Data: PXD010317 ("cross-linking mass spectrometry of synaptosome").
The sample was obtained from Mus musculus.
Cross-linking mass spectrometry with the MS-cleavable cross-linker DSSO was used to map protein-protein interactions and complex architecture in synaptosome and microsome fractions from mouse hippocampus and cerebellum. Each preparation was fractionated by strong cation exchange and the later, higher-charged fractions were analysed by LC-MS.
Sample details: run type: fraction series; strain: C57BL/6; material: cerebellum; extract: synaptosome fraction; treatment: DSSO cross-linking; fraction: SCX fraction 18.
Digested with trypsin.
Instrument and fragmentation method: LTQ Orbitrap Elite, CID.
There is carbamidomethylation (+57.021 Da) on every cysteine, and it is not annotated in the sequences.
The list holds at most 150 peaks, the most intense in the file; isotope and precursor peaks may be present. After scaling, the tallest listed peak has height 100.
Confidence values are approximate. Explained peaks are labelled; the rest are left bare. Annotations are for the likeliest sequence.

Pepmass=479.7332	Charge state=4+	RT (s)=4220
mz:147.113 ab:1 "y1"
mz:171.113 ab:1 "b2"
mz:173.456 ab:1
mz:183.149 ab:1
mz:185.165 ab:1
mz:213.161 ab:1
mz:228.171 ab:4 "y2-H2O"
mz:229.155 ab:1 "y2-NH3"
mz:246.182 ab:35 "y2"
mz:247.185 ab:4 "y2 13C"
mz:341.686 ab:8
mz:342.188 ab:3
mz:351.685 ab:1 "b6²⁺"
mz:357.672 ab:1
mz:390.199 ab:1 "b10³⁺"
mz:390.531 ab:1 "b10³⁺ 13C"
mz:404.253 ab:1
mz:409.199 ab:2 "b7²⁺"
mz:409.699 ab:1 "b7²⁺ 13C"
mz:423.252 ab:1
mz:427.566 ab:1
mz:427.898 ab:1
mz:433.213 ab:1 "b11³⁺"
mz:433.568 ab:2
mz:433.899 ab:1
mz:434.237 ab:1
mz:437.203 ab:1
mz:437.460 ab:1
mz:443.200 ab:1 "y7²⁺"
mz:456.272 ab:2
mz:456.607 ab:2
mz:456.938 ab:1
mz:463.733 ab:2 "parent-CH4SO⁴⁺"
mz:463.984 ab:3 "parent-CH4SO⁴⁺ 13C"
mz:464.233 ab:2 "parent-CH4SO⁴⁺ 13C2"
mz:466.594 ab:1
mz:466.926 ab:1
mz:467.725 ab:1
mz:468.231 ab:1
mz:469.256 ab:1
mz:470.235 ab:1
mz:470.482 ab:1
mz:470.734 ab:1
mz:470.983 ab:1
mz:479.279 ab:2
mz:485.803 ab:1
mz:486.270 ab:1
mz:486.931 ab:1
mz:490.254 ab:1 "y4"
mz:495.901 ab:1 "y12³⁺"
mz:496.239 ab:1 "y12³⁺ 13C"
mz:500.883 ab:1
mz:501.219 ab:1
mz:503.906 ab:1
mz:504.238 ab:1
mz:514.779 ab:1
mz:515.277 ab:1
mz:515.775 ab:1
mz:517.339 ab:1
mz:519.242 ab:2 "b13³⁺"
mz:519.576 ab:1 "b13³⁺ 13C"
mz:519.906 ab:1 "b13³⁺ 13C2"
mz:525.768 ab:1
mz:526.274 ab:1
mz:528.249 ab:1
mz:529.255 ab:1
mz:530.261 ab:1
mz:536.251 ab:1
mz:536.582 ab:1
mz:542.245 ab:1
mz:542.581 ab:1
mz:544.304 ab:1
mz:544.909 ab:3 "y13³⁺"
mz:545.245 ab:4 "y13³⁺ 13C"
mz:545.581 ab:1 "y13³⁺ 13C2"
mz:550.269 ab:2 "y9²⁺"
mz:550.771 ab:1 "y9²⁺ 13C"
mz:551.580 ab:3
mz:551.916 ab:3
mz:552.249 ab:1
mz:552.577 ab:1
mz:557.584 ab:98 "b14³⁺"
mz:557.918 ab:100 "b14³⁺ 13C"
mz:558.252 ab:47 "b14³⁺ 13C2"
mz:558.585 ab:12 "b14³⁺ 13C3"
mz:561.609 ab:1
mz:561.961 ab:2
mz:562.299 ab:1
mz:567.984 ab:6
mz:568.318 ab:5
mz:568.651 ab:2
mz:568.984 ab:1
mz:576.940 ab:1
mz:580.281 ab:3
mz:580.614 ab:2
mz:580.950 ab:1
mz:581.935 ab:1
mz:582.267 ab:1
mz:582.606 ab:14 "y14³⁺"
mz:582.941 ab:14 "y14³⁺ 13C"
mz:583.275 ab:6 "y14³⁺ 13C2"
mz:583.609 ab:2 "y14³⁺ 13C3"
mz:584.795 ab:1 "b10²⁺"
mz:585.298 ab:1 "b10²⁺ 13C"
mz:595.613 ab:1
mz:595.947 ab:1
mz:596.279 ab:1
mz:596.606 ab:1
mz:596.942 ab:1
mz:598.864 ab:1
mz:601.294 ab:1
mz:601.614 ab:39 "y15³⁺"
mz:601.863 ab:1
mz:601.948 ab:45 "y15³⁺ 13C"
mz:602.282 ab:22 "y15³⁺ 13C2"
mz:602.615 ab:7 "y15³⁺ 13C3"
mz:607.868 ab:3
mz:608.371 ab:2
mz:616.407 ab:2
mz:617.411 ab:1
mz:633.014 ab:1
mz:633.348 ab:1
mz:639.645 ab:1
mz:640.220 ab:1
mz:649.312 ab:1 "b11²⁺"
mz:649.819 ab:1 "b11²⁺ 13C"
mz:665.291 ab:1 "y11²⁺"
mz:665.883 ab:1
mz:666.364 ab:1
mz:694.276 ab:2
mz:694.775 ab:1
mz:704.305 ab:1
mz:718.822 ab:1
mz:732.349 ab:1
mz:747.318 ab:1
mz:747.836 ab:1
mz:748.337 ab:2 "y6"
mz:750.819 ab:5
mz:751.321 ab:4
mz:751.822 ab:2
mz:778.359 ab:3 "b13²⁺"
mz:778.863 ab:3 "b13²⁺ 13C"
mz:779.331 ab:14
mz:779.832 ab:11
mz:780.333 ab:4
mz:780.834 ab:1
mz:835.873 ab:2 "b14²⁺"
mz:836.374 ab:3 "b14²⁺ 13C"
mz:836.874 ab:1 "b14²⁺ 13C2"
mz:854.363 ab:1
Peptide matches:
#1 LGLM[Oxidation]RDDTLHET[Formyl]EDVK: fairly confident
Modified residues: oxidation on M4 and formylation on T12 | Elemental formula: C79H130N22O31S | Theoretical neutral mass: 1914.8993 Da | Precursor error: +2.3 ppm | Matched intensity: 77% | Bond coverage: 14 of 15 | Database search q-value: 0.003 | Protein: Cytochrome b-c1 complex subunit 7 (Uqcrb, Q9D855) | Residues: 30-45 | Protein's organism: Mus musculus